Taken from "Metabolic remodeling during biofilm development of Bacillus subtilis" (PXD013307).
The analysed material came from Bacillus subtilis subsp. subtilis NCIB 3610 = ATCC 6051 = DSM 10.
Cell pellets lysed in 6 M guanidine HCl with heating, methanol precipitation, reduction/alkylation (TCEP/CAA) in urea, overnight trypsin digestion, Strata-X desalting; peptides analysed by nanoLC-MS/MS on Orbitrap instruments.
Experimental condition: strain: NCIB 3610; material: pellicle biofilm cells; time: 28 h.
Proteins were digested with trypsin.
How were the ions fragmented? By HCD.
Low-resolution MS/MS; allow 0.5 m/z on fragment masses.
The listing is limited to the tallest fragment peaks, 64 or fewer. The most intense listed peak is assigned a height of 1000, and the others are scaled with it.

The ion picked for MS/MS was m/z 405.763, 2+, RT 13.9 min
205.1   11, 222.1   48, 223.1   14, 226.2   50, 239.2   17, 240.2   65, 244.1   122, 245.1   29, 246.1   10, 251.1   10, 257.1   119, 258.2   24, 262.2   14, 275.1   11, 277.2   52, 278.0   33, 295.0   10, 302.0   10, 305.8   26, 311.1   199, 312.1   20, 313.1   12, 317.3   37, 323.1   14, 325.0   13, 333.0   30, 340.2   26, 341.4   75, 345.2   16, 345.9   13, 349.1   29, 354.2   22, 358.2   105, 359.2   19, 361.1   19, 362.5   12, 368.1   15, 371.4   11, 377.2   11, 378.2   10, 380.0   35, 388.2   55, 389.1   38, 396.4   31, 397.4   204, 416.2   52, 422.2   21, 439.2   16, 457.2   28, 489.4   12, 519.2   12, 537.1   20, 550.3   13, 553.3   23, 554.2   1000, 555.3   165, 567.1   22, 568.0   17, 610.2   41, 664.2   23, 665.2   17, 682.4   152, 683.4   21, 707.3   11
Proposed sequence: KKPVNPK [very strong]
Modifications: none | Formula: C37H67N11O9 | Theoretical neutral mass: 809.5123 Da | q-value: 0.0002 | Protein: Bacillopeptidase F (bpr, P16397) | Protein positions: 812-818 | Residues the ladder does not order: P6-K7
Annotation:
205.1   11 (none), 222.1   48 (none), 223.1   14 (none), 226.2   50 (y2-H2O), 239.2   17 (none), 240.2   65 (b2-NH3), 244.1   122 (y2), 245.1   29 (none), 246.1   10 (none), 251.1   10 (none), 257.1   119 (b2), 258.2   24 (none), 262.2   14 (none), 275.1   11 (none), 277.2   52 (none), 278.0   33 (none), 295.0   10 (none), 302.0   10 (none), 305.8   26 (none), 311.1   199 (none), 312.1   20 (none), 313.1   12 (none), 317.3   37 (none), 323.1   14 (none), 325.0   13 (none), 333.0   30 (none), 340.2   26 (y3-H2O), 341.4   75 (none), 345.2   16 (none), 345.9   13 (none), 349.1   29 (none), 354.2   22 (b3), 358.2   105 (y3), 359.2   19 (y3+i), 361.1   19 (none), 362.5   12 (none), 368.1   15 (none), 371.4   11 (none), 377.2   11 (none), 378.2   10 (none), 380.0   35 (none), 388.2   55 (none), 389.1   38 (none), 396.4   31 (none), 397.4   204 (none), 416.2   52 (none), 422.2   21 (none), 439.2   16 (none), 457.2   28 (y4), 489.4   12 (none), 519.2   12 (none), 537.1   20 (none), 550.3   13 (none), 553.3   23 (none), 554.2   1000 (y5), 555.3   165 (y5+i), 567.1   22 (none), 568.0   17 (none), 610.2   41 (none), 664.2   23 (none), 665.2   17 (none), 682.4   152 (y6), 683.4   21 (y6+i), 707.3   11 (none)